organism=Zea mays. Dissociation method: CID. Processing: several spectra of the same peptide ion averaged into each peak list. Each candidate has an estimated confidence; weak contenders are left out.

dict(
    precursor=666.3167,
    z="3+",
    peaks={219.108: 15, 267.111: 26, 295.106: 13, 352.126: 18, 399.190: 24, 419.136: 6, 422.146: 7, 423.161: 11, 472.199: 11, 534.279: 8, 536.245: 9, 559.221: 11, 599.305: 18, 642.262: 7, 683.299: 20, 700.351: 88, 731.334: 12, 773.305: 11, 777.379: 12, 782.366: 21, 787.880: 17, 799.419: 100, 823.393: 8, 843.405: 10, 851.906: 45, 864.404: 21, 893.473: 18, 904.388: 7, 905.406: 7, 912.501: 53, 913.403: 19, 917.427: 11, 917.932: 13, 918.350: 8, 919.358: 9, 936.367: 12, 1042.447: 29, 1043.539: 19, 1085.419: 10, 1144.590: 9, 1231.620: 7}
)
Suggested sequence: YMGAIDDSTMIVTTVHDK 99%
Elemental formula: C85H137N21O30S2; Theoretical neutral mass: 1995.9282 Da; Bond coverage: 13 of 17; Residues whose order the peaks leave open: T14-V15, H16-K18
Assigned peaks:
mz,ion
267.111,a2
295.106,b2
352.126,b3
399.190,y3
419.136,int DDST
423.161,b4
536.245,b5
599.305,y5
700.351,y6
731.334,y13^2
787.880,y14^2
799.419,y7
823.393,y15^2
843.405,y16-NH3^2
851.906,y16^2
912.501,y8
917.427,y17^2
917.932,y17^2 isotope
936.367,b9-H2O
1043.539,y9
1085.419,b10
1144.590,y10
1231.620,y11